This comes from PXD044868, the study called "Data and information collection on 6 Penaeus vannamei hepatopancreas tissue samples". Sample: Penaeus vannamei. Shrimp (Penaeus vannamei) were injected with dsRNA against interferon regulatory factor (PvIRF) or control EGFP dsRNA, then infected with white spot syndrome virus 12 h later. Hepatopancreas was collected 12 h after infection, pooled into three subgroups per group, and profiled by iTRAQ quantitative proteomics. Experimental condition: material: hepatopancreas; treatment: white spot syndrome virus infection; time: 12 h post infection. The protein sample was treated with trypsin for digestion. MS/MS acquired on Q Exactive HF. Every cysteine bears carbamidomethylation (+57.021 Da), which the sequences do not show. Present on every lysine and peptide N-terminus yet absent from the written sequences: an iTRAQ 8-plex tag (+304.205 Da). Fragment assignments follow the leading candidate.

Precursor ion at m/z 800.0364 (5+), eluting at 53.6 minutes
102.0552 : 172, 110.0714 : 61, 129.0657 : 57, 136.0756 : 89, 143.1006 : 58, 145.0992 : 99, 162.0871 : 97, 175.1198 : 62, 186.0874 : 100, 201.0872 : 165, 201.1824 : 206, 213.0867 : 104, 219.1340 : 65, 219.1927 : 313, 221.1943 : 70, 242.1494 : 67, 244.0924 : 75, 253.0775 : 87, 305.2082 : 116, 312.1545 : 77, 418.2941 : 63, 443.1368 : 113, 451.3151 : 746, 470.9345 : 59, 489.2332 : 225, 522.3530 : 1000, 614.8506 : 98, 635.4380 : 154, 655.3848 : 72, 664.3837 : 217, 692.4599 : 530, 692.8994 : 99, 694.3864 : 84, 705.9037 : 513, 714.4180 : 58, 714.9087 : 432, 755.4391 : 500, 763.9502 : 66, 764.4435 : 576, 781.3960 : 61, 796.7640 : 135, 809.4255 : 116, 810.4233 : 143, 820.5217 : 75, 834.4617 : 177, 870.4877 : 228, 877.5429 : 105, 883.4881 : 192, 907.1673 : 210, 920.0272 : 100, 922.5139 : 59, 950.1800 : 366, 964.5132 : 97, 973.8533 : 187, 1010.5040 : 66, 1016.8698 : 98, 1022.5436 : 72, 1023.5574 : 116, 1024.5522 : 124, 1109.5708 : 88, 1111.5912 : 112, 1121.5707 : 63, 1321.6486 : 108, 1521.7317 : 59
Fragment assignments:
  102.06 imm E
  110.07 imm H
  129.07 internal AG
  186.09 internal AGG
  201.09 internal AE
  213.09 internal PD
  242.15 internal AGL
  312.15 internal VPD
  451.32 y(1)
  522.35 y(2)
  614.85 b(6) 2+
  635.44 y(3)
  655.38 b(7)-H2O 2+
  664.38 b(7) 2+
  692.46 y(4)
  705.90 b(8)-H2O 2+
  714.91 b(8) 2+
  755.44 b(9)-H2O 2+
  764.44 b(9) 2+
  796.76 b(17) 3+
  820.52 y(6)
  834.46 b(18) 3+
  870.49 b(11) 2+
  877.54 y(7)
  883.49 b(19) 3+
  907.17 b(20) 3+
  920.03 b(12) 2+
  950.18 b(21) 3+
  973.85 b(22) 3+
  1016.87 b(23) 3+
  1022.54 y(18)-NH3 2+
  1024.55 y(28) 3+
Interpretation: KSTESSVTVPDVPSIHDLFAEAEAGGAGLAK (confidence 99%)
Modified residues: only the fixed ones; Matched intensity: 71%; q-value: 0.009; Observed mass: 3995.146 Da